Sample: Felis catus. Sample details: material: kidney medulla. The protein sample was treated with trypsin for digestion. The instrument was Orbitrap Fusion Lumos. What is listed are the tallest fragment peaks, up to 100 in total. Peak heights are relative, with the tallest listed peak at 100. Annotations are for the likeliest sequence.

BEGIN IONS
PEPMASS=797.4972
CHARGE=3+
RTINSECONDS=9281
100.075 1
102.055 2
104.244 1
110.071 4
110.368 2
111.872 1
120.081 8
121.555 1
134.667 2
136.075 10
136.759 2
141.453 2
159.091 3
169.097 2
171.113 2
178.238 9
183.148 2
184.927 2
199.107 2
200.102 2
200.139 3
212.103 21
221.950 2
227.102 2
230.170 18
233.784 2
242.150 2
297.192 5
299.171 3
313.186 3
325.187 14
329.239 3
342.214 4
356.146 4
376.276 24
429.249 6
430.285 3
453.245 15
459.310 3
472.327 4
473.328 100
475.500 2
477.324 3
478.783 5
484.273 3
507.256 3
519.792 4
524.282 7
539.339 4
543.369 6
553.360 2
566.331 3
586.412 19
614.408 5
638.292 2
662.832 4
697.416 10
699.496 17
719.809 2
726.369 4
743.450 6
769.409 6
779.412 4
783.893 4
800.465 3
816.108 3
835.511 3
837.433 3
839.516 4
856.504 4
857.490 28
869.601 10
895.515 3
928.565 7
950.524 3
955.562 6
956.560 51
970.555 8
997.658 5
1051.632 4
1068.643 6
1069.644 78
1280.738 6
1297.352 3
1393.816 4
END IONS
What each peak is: y(1) (376.276) | y(2) (473.328) | y(3) (586.412) | y(4) (699.496) | y(6) (869.601) | y(7) (997.658) | b(1) (329.239) | b(2) (430.285) | b(3) (543.369) | b(4) (614.408) | b(5) (743.450) | b(6) (800.465) | b(7) (857.490) | b(8) (956.560) | b(9) (1069.644) | b(11) (1280.738) | b(12) (1393.816) | b(9)-H2O (1051.632) | a(8) (928.565) | int AV (171.113) | int QA (200.102) | int PN (212.103) | int IQ (242.150) | int QAV (299.171) | int IQA (313.186) | int LPN (325.187) | int PNIQ (453.245) | int PNIQA (524.282) | intact tag (230.170)
Plausible peptides:
1. [TMT6plex]-VTIAQ[Deamidated]GGVLPNIQAVLLPK[TMT6plex] (near certain)
Chemical formula: C105[13C]8H194N24[15N]2O29
Monoisotopic mass: 2389.4714 Da
Error: -0.7 ppm
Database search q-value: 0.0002
Stretches of unproven order: P10-N11, A14-V15